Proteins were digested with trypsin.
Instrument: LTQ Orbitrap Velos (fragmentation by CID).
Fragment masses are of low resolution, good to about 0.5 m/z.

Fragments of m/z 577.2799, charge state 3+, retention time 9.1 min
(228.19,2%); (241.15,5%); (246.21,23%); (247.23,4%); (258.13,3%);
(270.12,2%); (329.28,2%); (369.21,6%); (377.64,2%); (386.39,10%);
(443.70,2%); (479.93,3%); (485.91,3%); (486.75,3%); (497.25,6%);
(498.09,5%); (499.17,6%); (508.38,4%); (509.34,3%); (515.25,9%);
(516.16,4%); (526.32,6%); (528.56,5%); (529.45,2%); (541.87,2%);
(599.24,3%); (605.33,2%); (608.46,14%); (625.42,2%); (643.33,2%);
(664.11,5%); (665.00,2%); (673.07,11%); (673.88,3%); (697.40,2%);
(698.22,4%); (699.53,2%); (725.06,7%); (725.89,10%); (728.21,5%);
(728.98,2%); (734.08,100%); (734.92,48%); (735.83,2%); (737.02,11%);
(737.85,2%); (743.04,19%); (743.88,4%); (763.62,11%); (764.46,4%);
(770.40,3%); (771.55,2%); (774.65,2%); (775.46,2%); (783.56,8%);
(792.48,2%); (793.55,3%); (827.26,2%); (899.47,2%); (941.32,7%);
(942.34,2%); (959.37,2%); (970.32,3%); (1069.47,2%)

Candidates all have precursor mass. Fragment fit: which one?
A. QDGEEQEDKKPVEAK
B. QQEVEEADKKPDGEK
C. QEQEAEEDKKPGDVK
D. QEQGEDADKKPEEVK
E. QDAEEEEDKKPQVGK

C. b and y ions matched to peaks: 2 for A, 8 for B, 14 for C, 9 for D and 7 for E.

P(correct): 0.99
Peak assignments:
b2-NH3	241.15
y2	246.21
b3-NH3	369.21
y7++	386.39
y9++	508.38
y5 or b4	515.25
b10++ or y11++	608.46
y12++	673.07
b6-H2O	697.40
b13-H2O++	734.08
y13++	737.02
b13++	743.04
b8	959.37